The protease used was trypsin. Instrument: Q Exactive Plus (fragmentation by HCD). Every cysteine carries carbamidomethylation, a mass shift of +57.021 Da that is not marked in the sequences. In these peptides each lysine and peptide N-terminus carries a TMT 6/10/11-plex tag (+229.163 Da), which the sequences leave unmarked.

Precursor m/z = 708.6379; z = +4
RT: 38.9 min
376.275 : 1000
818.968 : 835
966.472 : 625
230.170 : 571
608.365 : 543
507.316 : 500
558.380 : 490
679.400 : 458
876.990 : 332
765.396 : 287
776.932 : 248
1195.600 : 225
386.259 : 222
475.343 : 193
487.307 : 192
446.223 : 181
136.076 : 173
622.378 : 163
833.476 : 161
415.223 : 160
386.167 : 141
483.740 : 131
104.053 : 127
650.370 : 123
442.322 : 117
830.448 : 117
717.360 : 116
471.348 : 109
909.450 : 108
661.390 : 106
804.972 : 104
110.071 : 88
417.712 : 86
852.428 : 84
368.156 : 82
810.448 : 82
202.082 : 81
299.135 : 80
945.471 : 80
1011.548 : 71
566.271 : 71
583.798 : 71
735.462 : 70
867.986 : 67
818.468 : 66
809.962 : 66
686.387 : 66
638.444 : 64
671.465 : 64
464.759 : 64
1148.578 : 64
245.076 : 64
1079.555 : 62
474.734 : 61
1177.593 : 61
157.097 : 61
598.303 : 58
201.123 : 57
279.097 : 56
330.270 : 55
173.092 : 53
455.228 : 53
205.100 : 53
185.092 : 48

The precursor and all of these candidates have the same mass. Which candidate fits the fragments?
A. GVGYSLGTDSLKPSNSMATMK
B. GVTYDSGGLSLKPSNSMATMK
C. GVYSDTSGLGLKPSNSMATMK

Pick B, GVTYDSGGLSLKPSNSMATMK. Matched b and y ions by option: 14 for A, 20 for B and 13 for C.

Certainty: almost certain, 99%
Marked peaks: 376.275 [y1]; 507.316 [y2]; 608.365 [y3]; 679.400 [y4]; 810.448 [y5]; 1195.600 [y9]; 598.303 [y9^2]; 776.932 [y10^2]; 833.476 [y11^2]; 876.990 [y12^2]; 386.259 [b2]; 487.307 [b3]; 650.370 [b4]; 765.396 [b5]; 852.428 [b6]; 909.450 [b7]; 966.472 [b8]; 1079.555 [b9]; 818.968 [b12^2]; 1011.548 [b16^2]; 661.390 [y4-18]; 1177.593 [y9-18]; 867.986 [y12-18^2]; 1148.578 [b10-18]; 809.962 [b12-18^2]; 622.378 [a4]; 157.097 [int. PS-28]; 173.092 [int. AT]; 185.092 [int. PS]; 201.123 [int. VT]; 202.082 [int. SN]; 279.097 [int. YD]; 299.135 [int. PSN]; 386.167 [int. PSNS]; 471.348 [int. LK]; 558.380 [int. SLK]; 671.465 [int. LSLK]; 104.053 [imm. M]; 136.076 [imm. Y]; 230.170 [tag ion]